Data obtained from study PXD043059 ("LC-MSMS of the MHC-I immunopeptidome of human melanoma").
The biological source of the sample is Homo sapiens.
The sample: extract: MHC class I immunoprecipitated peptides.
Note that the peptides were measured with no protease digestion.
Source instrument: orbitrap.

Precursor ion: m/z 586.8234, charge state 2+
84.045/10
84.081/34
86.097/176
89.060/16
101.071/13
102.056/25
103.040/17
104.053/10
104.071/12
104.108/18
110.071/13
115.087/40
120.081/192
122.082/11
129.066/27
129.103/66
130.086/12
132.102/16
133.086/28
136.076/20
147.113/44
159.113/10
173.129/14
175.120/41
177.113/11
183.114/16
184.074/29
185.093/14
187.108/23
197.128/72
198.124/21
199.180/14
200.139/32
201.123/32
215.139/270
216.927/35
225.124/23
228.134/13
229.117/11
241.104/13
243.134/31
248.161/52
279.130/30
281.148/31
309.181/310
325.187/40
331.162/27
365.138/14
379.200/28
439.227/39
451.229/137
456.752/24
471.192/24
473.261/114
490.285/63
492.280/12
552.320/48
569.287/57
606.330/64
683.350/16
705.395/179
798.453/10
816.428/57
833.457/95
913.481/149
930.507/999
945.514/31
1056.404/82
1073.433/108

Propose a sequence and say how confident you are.
1) EIPQVNIMTK | confident

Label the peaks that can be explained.
imm E-H2O: 84.045
imm K-NH3: 84.081
imm L/I: 86.097
imm Q: 101.071
a1: 102.056
imm M: 104.053
y1-H2O: 129.103
y1-NH3: 130.086
y1: 147.113
QV-CO internal: 200.139
a2: 215.139
b2-H2O: 225.124
QV internal: 228.134
b2: 243.134
y2: 248.161
PQV internal: 325.187
y3: 379.200
PQVN internal: 439.227
y8-H2O++: 456.752
y4: 492.280
y5: 606.330
PQVNIM internal: 683.350
y6: 705.395
y7-NH3: 816.428
y7: 833.457
y8-NH3: 913.481
y8: 930.507

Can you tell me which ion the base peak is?
Peak at m/z 930.507, assigned y8: the last 8 residues (PQVNIMTK), charge 1+.

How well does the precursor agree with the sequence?
With a calculated m/z of 586.8208, the error comes to +4.4 ppm.

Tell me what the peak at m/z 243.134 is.
mz=243.134; ion=b2; description=the first 2 residues (EI), charge 1+